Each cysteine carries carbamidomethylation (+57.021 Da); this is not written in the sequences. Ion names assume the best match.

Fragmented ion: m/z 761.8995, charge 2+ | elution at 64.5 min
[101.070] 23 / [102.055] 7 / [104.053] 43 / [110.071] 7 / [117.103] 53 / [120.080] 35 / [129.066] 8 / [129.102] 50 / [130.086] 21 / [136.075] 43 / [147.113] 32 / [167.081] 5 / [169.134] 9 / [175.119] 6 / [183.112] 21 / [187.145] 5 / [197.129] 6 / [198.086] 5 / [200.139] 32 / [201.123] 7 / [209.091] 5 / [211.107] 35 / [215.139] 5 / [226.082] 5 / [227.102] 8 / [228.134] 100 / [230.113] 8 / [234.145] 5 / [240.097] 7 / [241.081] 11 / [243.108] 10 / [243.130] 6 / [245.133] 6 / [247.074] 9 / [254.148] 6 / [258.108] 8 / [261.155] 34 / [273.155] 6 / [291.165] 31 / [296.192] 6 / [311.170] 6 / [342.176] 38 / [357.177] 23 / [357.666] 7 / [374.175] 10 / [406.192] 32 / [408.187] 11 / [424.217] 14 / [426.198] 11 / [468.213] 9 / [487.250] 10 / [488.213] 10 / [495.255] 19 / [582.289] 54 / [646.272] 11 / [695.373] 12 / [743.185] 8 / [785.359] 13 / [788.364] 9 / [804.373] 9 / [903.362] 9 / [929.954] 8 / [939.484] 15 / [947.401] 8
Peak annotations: 147.113 [y1] | 261.155 [y2] | 424.217 [y3] | 495.255 [y4] | 582.289 [y5] | 695.373 [y6] | 228.134 [b2] | 342.176 [b3] | 129.102 [y1-H2O] | 130.086 [y1-NH3] | 211.107 [b2-NH3] | 200.139 [a2] | 183.112 [internal-IS-H2O] | 201.123 [internal-IS] | 243.108 [internal-QN] | 245.133 [internal-ML] | 357.177 [internal-NLE] | 374.175 [internal-LEM] | 488.213 [internal-NLEM] | 101.070 [imm. Q] | 102.055 [imm. E] | 104.053 [imm. M] | 136.075 [imm. Y]
Best candidate: VQNLEMLISAYNK
Certainty: 99%
Next best: none in contention
Chemical formula: C67H111N17O21S | Precursor error: -1.1 ppm | Matched intensity: 59% | Bond coverage: 8 of 12 | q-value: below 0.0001 | Protein match: Fructose-1,6-bisphosphatase class 3 (HMPREF9195_00893, A0AA87NTV5) | Residues whose order the peaks leave open: V1-Q2, L4-L7

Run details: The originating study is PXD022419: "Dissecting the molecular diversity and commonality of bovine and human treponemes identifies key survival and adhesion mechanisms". Recorded for this sample: material: cell pellet. Digestion of the proteins employed trypsin. Acquisition was done on Q Exactive.